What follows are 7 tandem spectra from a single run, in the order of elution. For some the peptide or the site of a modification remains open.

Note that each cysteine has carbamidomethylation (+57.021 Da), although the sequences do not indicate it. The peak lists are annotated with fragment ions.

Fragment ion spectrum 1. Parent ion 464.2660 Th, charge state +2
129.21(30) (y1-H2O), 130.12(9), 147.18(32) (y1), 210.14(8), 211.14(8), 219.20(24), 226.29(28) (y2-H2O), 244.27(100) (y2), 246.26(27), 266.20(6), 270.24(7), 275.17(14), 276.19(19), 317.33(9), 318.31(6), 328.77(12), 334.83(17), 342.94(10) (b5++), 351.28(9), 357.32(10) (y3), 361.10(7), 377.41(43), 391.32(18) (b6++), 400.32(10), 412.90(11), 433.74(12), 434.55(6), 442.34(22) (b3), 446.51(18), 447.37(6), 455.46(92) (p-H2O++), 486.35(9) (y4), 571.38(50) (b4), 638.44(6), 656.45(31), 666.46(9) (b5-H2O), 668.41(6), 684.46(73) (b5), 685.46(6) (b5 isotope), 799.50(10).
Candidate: (+42.01)-RKDELPK [fairly confident]
Mass error: -1.2 ppm
Backbone bonds with an ion: 4 of 6
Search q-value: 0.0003
Neutral mass: 926.517 Da

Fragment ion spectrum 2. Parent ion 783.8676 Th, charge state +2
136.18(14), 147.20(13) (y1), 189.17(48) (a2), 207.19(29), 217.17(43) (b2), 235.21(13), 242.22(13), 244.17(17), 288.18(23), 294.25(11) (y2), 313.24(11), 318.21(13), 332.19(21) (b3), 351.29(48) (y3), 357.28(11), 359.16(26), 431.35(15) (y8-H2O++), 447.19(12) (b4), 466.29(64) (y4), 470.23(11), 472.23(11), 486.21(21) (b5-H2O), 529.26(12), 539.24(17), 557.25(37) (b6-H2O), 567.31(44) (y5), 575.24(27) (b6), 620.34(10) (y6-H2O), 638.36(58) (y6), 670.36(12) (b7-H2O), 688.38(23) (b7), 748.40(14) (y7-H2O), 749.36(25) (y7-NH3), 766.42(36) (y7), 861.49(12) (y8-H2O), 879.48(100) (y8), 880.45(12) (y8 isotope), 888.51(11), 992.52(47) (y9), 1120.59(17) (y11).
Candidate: SEDDGAILQATN(+0.98)GFK [confident]
Mass error: -0.2 ppm
Backbone bonds with an ion: 12 of 14
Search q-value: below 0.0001
Neutral mass: 1565.721 Da

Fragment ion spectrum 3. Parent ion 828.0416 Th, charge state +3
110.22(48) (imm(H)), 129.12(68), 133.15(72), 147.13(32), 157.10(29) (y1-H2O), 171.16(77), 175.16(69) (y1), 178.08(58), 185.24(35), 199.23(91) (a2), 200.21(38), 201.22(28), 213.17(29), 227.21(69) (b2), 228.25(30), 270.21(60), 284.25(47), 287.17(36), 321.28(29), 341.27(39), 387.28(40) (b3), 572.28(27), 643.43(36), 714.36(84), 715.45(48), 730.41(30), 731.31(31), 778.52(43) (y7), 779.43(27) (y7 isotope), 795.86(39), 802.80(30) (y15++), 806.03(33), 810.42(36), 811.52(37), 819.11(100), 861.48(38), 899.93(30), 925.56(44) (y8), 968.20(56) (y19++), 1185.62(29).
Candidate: ILCCGN(+0.98)GTSAANAQHFAASM(+15.99)INR as its M+1 isotope [tentative]
Neutral mass: 2481.103 Da (M+1 peak)

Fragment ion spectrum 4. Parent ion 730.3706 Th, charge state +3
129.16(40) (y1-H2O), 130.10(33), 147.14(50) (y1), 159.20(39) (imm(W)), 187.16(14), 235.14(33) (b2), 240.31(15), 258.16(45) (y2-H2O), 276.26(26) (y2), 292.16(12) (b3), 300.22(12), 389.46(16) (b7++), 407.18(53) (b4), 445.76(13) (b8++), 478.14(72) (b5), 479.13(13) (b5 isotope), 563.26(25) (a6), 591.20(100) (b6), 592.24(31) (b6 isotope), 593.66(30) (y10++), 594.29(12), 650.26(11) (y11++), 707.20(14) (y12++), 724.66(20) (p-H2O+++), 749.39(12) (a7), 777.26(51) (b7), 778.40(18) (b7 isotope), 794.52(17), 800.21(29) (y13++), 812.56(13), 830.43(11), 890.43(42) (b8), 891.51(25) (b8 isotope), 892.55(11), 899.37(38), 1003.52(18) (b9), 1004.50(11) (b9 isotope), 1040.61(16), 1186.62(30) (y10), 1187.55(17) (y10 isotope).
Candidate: HN(-17.03)GDALWLIPNRDELSVEK [leaning]
Neutral mass: 2188.090 Da

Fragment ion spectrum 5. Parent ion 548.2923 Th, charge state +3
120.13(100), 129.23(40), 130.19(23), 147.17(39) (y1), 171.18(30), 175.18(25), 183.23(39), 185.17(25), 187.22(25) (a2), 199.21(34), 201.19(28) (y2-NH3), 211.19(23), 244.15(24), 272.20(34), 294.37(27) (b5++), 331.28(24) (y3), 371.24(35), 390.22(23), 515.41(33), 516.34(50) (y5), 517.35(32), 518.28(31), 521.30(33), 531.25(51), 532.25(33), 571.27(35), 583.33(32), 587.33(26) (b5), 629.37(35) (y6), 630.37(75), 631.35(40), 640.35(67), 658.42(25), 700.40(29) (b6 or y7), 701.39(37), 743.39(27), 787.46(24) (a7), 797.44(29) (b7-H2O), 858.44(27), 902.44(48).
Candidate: ITDEQLDQAIANIAK [fairly confident]
Mass error: -1.4 ppm
Backbone bonds with an ion: 5 of 14
Neutral mass: 1641.855 Da

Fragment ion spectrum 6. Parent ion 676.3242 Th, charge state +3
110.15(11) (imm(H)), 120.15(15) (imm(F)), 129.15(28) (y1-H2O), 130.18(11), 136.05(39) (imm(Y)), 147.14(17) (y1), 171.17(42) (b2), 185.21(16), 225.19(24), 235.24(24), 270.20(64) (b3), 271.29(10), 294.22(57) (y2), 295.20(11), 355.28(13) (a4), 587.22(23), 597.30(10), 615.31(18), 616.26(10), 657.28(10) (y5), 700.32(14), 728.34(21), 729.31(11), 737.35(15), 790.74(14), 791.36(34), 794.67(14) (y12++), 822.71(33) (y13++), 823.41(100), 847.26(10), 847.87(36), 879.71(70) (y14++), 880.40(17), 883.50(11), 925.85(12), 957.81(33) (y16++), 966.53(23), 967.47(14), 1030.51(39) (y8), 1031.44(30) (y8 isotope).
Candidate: LGVLGDW(+31.99)SHPYLTM(+15.99)DFK [leaning]
Neutral mass: 2025.951 Da

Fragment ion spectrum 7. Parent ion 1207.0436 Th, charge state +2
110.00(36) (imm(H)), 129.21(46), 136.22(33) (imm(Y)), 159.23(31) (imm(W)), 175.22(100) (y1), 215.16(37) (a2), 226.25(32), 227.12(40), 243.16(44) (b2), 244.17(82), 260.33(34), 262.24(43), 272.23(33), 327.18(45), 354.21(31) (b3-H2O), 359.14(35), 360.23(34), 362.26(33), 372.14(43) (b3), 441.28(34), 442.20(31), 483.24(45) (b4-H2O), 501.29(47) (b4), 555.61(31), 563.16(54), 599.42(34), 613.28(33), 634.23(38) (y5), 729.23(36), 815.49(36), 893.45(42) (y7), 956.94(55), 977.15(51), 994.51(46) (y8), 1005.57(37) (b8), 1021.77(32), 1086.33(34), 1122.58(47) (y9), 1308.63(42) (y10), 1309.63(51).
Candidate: EIEEYFGHVWQTMQACIDR as its M+1 isotope [confident]
Backbone bonds with an ion: 10 of 18
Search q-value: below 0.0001
Neutral mass: 2412.073 Da (M+1 peak)

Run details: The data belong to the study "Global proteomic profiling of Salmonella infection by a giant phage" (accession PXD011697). Sample origin: Salmonella phage SPN3US. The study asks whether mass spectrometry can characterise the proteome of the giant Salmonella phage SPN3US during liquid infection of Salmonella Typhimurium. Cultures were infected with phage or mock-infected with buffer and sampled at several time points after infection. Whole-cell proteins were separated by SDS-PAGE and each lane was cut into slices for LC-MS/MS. Conditions of this sample: material: cells; medium: M9CA medium with glucose. The protease here was trypsin. Recorded on Orbitrap Fusion Lumos. MS2 resolution: low (0.5 m/z tolerance).